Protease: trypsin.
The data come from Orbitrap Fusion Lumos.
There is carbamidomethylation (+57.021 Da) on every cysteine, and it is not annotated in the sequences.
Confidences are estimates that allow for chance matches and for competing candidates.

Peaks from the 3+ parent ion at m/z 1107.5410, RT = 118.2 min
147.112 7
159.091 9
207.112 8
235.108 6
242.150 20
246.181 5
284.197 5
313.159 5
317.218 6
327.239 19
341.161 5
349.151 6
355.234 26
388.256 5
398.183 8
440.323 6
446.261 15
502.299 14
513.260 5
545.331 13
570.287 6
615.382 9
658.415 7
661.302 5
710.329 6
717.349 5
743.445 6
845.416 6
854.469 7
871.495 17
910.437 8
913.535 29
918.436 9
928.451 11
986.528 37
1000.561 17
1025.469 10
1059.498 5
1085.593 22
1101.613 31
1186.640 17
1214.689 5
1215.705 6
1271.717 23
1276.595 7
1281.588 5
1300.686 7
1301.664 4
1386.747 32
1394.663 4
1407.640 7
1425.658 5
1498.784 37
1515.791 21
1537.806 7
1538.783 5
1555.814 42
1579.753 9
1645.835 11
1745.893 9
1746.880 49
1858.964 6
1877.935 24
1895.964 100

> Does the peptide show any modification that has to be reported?
No modifications to list.

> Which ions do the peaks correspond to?
147.112 (y1+), 159.091 (imm. W), 207.112 (a2+), 235.108 (b2+), 242.150 (QI internal), 246.181 (y2+), 317.218 (y3+), 341.161 (PGW internal), 349.151 (b3+), 388.256 (y4+), 398.183 (PGWG internal), 502.299 (y5+), 615.382 (y6+), 661.302 (b7+), 743.445 (y7+), 854.469 (y8-NH3+), 871.495 (y8+), 918.436 (b10+), 986.528 (y9+), 1085.593 (y10+), 1186.640 (y11+), 1276.595 (b13-H2O+), 1300.686 (y12+), 1407.640 (b14-H2O+), 1425.658 (b14+), 1498.784 (y14+), 1537.806 (y15-H2O+), 1538.783 (y15-NH3+), 1555.814 (y15+), 1877.935 (y18-H2O+), 1895.964 (y18+)

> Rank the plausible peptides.
AYNPSGASGLFQTMPGWGPTNTVDQQINAAVK (99%)

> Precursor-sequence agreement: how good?
Since the calculated m/z is 1107.5383, the error works out to +2.4 ppm.

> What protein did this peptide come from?
Probable transglycosylase IsaA (isaA, P60158), residues 190 to 221; number of other genes with the same peptide: 4.

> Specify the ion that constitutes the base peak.
m/z 1895.964: y18+, the last 18 residues (PGWGPTNTVDQQINAAVK), charge 1+.

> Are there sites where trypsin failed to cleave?
Count: 0.